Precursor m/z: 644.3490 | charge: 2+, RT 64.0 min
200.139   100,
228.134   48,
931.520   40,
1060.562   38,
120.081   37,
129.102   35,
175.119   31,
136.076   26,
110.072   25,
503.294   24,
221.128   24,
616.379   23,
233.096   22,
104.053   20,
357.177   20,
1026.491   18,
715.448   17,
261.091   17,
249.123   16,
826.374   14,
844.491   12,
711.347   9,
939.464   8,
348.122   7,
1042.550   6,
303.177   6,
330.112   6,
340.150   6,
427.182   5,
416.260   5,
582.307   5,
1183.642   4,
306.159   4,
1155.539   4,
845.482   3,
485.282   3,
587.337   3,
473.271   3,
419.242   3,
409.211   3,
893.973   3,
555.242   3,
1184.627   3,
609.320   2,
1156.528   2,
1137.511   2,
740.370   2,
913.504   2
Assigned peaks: y1 at 175.119, y2 at 303.177, y3 at 416.260, y4 at 503.294, y5 at 616.379, y6 at 715.448, y7 at 844.491, y8 at 931.520, y9 at 1060.562, b2 at 228.134, b3 at 357.177, y4-18 at 485.282, y8-18 at 913.504, y9-18 at 1042.550, b3-17 at 340.150, b4-17 at 427.182, b5-18 at 555.242, a2 at 200.139
Candidate: NLESEVLSLQR
Certainty: 0.99
Runners-up: -
Intensity explained: 54%; Cleavages seen: 9 of 10; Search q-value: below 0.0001

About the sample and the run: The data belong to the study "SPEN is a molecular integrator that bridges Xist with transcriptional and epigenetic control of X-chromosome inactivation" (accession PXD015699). The sample was prepared from Mus musculus. Experimental condition: material: nuclear extract; extract: GFP-trap immunoprecipitate. The protease here was trypsin. Fragment spectra were generated by HCD and measured on Q Exactive HF-X.